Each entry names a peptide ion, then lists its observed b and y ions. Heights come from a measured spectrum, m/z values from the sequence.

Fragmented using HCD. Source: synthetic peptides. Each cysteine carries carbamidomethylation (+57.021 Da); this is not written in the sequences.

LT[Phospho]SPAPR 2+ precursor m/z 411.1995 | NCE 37
175.119   15% y_1
220.634   45% y_4²⁺
272.172   36% y_2
343.209   26% y_3
440.262   100% y_4
527.294   53% y_5

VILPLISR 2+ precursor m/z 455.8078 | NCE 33
175.119   6% y_1
213.160   45% b_2
262.151   3% y_2
293.190   28% y_5²⁺
326.244   2% b_3
349.732   4% y_6²⁺
375.235   11% y_3
488.319   13% y_4
585.372   100% y_5
698.456   53% y_6
811.540   5% y_7

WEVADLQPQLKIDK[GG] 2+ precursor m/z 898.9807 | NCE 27
261.156   28% y_1
316.129   29% b_2
376.183   12% y_2
415.198   15% b_3
486.235   6% b_4
489.267   7% y_3
601.262   9% b_5
617.362   13% y_4
714.346   11% b_6
730.446   3% y_5
741.420   14% y_12²⁺
842.404   23% b_7
955.557   100% y_7
1083.616   8% y_8
1196.700   14% y_9
1311.727   18% y_10
1382.764   18% y_11
1421.779   7% b_12
1481.832   8% y_12

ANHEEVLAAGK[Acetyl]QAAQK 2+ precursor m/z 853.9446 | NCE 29
147.113   9% y_1
186.087   5% b_2
275.171   17% y_2
323.146   56% b_3
346.208   24% y_3
417.246   31% y_4
452.189   54% b_4
468.233   10% b_9²⁺
545.304   16% y_5
581.231   71% b_5
581.796   3% b_11²⁺
645.826   7% b_12²⁺
680.300   78% b_6
715.410   11% y_6
761.405   76% y_14²⁺
772.431   61% y_7
780.892   2% b_15²⁺
793.384   51% b_7
818.426   7% y_15²⁺
843.468   70% y_8
864.421   46% b_8
914.505   100% y_9
935.458   29% b_9
992.480   10% b_10
1027.589   94% y_10
1126.658   40% y_11
1162.585   12% b_11
1255.700   51% y_12
1290.644   9% b_12
1361.681   7% b_13
1384.743   37% y_13
1432.718   9% b_14
1560.776   2% b_15

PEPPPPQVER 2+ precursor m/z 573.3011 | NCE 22
227.103   6% b_2
363.201   2% y_6²⁺
411.727   2% y_7²⁺
460.253   100% y_8²⁺
725.394   1% y_6
822.447   3% y_7
919.500   8% y_8

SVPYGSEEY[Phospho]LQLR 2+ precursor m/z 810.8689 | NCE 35
175.119   18% y_1
187.108   4% b_2
284.160   2% b_3
288.203   9% y_2
416.262   10% y_3
529.346   9% y_4
669.292   4% y_10²⁺
717.819   27% y_11²⁺
772.375   16% y_5
901.418   19% y_6
1030.460   6% y_7
1117.493   25% y_8
1174.514   100% y_9
1337.577   34% y_10
1434.630   11% y_11

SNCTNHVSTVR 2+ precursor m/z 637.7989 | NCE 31
175.119   46% y_1
202.082   38% b_2
274.187   8% y_2
349.701   10% y_6²⁺
362.113   22% b_3
375.235   19% y_3
406.722   18% y_7²⁺
457.246   13% y_8²⁺
462.267   100% y_4
537.261   84% y_9²⁺
561.336   85% y_5
594.283   28% y_10²⁺
698.394   71% y_6
714.262   32% b_6
812.437   72% y_7
813.331   21% b_7
900.363   13% b_8
913.485   74% y_8
1073.516   45% y_9